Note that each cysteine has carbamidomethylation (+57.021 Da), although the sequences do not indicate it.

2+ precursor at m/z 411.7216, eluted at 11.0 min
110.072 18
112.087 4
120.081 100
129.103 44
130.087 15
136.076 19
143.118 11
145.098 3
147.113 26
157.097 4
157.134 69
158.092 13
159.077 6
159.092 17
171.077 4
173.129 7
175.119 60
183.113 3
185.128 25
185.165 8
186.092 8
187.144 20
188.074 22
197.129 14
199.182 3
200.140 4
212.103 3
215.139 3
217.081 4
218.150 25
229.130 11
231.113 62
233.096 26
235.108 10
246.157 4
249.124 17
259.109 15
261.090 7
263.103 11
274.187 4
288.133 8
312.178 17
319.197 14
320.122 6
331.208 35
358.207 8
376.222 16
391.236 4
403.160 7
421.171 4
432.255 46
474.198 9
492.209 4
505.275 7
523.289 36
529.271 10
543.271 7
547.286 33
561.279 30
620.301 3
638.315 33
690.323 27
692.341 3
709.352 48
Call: IADFGTAK
Match probability: 99%
Calculated monoisotopic mass: 821.4283 Da | Error: +0.4 ppm | Backbone bonds with an ion: 7 of 7 | Order not shown by the fragments: none
Peak annotations: Imm-F (120.081), y1-H2O (129.103), y1-NH3 (130.087), y1 (147.113), a2 (157.134), b2 (185.128), y2-H2O (200.140), y2 (218.150), y3 (319.197), internal DFG (320.122), y4-H2O (358.207), y4 (376.222), internal DFGT (421.171), y5-H2O (505.275), y5 (523.289), y6-H2O (620.301), y6 (638.315), y7 (709.352)

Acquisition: Enzymatic digestion was performed using trypsin. MS instrument: Q Exactive.